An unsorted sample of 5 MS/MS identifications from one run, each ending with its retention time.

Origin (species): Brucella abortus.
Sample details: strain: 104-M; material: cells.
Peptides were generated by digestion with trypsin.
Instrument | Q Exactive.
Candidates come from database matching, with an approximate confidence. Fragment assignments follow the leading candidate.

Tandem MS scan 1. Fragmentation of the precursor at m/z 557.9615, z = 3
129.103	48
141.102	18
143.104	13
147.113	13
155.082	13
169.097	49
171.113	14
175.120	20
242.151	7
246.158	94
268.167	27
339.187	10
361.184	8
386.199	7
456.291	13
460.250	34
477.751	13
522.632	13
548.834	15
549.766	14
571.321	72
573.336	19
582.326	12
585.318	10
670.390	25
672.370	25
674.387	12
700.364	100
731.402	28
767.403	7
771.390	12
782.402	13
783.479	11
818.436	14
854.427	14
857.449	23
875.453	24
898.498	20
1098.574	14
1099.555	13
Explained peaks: 175.120 is y1+ +R | 246.158 is y2+ +A | 361.184 is y3+ +D | 460.250 is y4+ +V | 573.336 is y5+ +I | 674.387 is y6+ +T | 731.402 is y7+ +G | 818.436 is y8+ +S | 875.453 is y9+ +G | 456.291 is b4+ | 571.321 is b5+ +D | 700.364 is b6+ +E | 854.427 is b8+ +PG | 1099.555 is b11+ +SGT | 857.449 is y9-H2O+ | 477.751 is y10-H2O++ | 672.370 is a6+ | 155.082 is int(PG)
Rank 1: RVSLDEPGSGTIVDAR (confident)
Elution time: 38.4 minutes

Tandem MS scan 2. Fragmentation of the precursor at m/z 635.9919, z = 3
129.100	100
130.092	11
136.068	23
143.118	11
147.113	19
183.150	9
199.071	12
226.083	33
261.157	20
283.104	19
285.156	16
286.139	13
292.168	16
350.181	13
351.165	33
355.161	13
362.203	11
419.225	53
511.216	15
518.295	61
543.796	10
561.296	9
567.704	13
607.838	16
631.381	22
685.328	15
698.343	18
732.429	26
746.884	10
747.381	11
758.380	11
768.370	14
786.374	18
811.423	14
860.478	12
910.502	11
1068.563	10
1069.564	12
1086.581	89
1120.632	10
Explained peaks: 147.113 is y1+ +K | 261.157 is y3+ +GG | 362.203 is y4+ +T | 419.225 is y5+ +G | 518.295 is y6+ +V | 631.381 is y7+ +I | 732.429 is y8+ +T | 860.478 is y9+ +Q | 1086.581 is y11+ +PE | 543.796 is y11++ | 607.838 is y12++ +K | 746.884 is y14++ +DY | 1068.563 is y11-H2O+ | 1069.564 is y11-NH3+ | 226.083 is b2-H2O+ | 283.104 is b3-H2O+ | 511.216 is b5-H2O+ | 285.156 is int(NGL) | 286.139 is int(GLD) | 292.168 is int(YK) | 355.161 is int(PEQ) | 747.381 is y14++ isotope
Rank 1: ENGLDYKPEQTIVGTGGK (confident)
Elution time: 39.8 minutes

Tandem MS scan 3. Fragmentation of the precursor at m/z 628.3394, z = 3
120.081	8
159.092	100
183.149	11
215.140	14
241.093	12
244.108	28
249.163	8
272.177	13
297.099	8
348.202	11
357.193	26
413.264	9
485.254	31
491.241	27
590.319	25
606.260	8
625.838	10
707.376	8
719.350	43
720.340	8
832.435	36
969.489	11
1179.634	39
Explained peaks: 491.241 is y4+ | 606.260 is y5+ +D | 719.350 is y6+ +I | 832.435 is y7+ +I | 969.489 is y8+ +H | 485.254 is y8++ | 1179.634 is y10+ +PL | 590.319 is y10++ | 625.838 is y11++ +A | 707.376 is y12++ +Y | 357.193 is b3+ +IGW | 244.108 is int(GW) | 348.202 is int(PLH) | 159.092 is imm. W
Rank 1: IGWIYAPLHIIDAMNR (confident)
Elution time: 75.7 minutes

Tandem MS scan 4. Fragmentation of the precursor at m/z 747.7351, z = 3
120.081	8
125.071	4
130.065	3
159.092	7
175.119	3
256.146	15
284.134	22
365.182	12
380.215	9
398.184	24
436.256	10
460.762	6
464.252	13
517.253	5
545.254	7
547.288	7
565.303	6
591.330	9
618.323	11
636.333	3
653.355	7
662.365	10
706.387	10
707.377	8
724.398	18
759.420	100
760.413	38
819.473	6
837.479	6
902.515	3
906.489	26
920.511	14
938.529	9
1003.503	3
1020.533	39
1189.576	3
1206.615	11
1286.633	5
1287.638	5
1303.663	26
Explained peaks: 175.119 is y1+ +R | 591.330 is y5+ | 662.365 is y6+ +A | 759.420 is y7+ +P | 380.215 is y7++ | 906.489 is y8+ +F | 1020.533 is y9+ +N | 1206.615 is y10+ +W | 1303.663 is y11+ +P | 653.355 is b7+ | 724.398 is b8+ +A | 837.479 is b9+ +I | 938.529 is b10+ +T | 1003.503 is y9-NH3+ | 1189.576 is y10-NH3+ | 1286.633 is y11-NH3+ | 365.182 is b4-NH3+ | 464.252 is b5-NH3+ | 565.303 is b6-NH3+ | 636.333 is b7-NH3+ | 706.387 is b8-H2O+ | 707.377 is b8-NH3+ | 819.473 is b9-H2O+ | 920.511 is b10-H2O+ | 398.184 is int(PWN) | 545.254 is int(PWNF) | 120.081 is imm. F | 159.092 is imm. W | 1287.638 is y11-NH3+ isotope
Rank 1: QPVGVTAAITPWNFPAAMITR (confident)
Elution time: 75.3 minutes

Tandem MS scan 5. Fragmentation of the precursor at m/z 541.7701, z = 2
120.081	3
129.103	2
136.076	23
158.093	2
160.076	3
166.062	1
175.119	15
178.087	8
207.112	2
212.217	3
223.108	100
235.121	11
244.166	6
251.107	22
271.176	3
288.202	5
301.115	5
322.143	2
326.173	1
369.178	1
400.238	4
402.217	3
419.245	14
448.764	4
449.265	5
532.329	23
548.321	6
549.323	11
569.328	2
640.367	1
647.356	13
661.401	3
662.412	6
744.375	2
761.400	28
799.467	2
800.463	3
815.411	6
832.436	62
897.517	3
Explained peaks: 175.119 is y1+ +R | 288.202 is y2+ +L | 419.245 is y3+ +M | 532.329 is y4+ +I | 647.356 is y5+ +D | 761.400 is y6+ +N | 832.436 is y7+ +A | 251.107 is b2+ +SY | 322.143 is b3+ +A | 158.093 is y1-NH3+ | 271.176 is y2-NH3+ | 402.217 is y3-NH3+ | 744.375 is y6-NH3+ | 815.411 is y7-NH3+ | 223.108 is a2+ | 301.115 is int(AND) | 136.076 is imm. Y
Rank 1: SYANDIMLR (confident)
Elution time: 44.8 minutes